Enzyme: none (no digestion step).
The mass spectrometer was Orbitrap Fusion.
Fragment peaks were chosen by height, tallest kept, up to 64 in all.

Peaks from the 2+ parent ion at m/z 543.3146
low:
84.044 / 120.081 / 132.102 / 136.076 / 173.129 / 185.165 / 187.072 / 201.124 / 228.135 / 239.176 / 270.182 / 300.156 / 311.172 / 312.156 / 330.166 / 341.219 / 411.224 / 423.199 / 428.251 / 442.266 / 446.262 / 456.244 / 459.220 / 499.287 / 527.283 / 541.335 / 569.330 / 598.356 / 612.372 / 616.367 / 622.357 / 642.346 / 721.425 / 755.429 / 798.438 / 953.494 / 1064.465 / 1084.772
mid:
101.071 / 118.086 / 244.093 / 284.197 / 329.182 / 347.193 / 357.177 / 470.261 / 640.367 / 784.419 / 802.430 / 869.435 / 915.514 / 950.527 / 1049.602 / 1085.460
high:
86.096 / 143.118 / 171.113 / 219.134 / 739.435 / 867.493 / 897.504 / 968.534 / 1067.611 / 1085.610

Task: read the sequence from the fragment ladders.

The precursor, m/z 543.3146 with charge state 2+, has neutral mass 1084.615 Da.

y series from the C-terminal end, starting value H2O + H+ (19.018):
y1 118.086: +99.068 = V
y2 219.134: +101.048 = T
y3 347.193: +128.059 = Q
y4 446.262: +99.069 = V
y6 616.367: +170.105 = possibly A + V, or G + L/I (order not shown)
y 802.430: +186.063 = possibly W, or A + D, or E + G (order not shown)
y 915.514: +113.084 = L/I
MH+ exceeds the last y ion by 170.11, corresponding to possibly A + V, or G + L/I (order not shown)

b ladder as read from the N-terminus, with a proton (1.007) as the base:
b2 171.113: +170.106 = possibly A + V, or G + L/I (order not shown)
b3 284.197: +113.084 = L/I
b4 341.219: +57.022 = G
b5 470.261: +129.042 = E
b6 527.283: +57.022 = G
b7 640.367: +113.084 = L/I
b8 739.435: +99.068 = V
b9 867.493: +128.058 = Q
b10 968.534: +101.041 = T
Remaining mass between the last b ion and MH+ - H2O: 99.08 = V

The steps fix (170.106 Da)LGEGLVQTV, where a mass stands for residues that they leave open. Any L could be I.

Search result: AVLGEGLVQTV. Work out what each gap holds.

AV accounts for the 170.106 gap (calc. 170.106).
The peptide's calculated mass is 1084.613 Da.

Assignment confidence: 99%
Annotation: 118.086 [y1+]; 219.134 [y2+]; 347.193 [y3+]; 446.262 [y4+]; 616.367 [y6+]; 802.430 [y8+]; 915.514 [y9+]; 171.113 [b2+]; 284.197 [b3+]; 341.219 [b4+]; 470.261 [b5+]; 527.283 [b6+]; 640.367 [b7+]; 739.435 [b8+]; 867.493 [b9+]; 968.534 [b10+]; 201.124 [y2-H2O+]; 329.182 [y3-H2O+]; 330.166 [y3-NH3+]; 428.251 [y4-H2O+]; 541.335 [y5-H2O+]; 598.356 [y6-H2O+]; 784.419 [y8-H2O+]; 897.504 [y9-H2O+]; 622.357 [b7-H2O+]; 721.425 [b8-H2O+]; 950.527 [b10-H2O+]; 143.118 [a2+]; 442.266 [a5+]; 499.287 [a6+]; 612.372 [a7+]; 187.072 [int GE]; 228.135 [int VQ]; 244.093 [int GEG]; 270.182 [int VLG]; 300.156 [int LGE]; 357.177 [int LGEG]; 84.044 [imm. E-H2O]; 86.096 [imm. L/I]; 101.071 [imm. Q]